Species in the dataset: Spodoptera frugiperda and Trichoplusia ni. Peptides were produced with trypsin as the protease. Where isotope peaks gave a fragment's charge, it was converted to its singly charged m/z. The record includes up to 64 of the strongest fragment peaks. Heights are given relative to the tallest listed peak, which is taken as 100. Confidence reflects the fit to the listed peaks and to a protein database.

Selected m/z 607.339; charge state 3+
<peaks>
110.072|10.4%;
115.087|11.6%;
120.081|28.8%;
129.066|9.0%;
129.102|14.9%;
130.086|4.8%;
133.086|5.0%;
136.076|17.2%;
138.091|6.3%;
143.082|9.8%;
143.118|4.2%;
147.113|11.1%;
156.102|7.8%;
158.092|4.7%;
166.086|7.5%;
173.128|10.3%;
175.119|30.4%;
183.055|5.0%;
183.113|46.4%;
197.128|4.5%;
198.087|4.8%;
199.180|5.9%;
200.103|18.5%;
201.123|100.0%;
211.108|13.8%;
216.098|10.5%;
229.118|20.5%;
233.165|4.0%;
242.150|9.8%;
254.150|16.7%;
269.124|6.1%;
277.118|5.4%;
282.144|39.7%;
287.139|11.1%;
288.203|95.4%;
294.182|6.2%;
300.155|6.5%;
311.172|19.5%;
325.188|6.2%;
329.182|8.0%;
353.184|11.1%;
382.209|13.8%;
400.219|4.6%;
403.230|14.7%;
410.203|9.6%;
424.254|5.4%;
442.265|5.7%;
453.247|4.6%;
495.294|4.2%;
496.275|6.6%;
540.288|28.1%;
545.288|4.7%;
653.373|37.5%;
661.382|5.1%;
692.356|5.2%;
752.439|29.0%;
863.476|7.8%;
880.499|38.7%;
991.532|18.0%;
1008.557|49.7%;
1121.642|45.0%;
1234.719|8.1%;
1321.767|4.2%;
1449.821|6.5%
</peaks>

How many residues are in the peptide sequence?
Residue count: 17.

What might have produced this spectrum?
EVAAGASLLQQVLHDLR
Probability correct: 0.99
Alternative assignments: none

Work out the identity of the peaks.
imm. H 110.072
internal AA-CO 115.087
internal AG 129.066
internal AA 143.082
y1-NH3 158.092
y1 175.119
internal GAS-H2O 198.087
internal AAG 200.103
a2 201.123
b2-H2O 211.108
internal GAS 216.098
b2 229.118
internal LQ 242.150
b3-H2O 282.144
y2 288.203
b3 300.155
internal GASL 329.182
b4-H2O 353.184
y3 403.230
b5-H2O 410.203
internal SLLQ 442.265
y4 540.288
y5 653.373
y11(2+) 661.382
y6 752.439
y7-NH3 863.476
y7 880.499
y8-NH3 991.532
y8 1008.557
y9 1121.642
y10 1234.719
y11 1321.767
y13 1449.821

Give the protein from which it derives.
Dynein heavy chain, cytoplasmic (LOC118274050, A0A9R0EEP0, Spodoptera frugiperda), residues 4432 to 4448 (other genes whose proteins hold it: 2).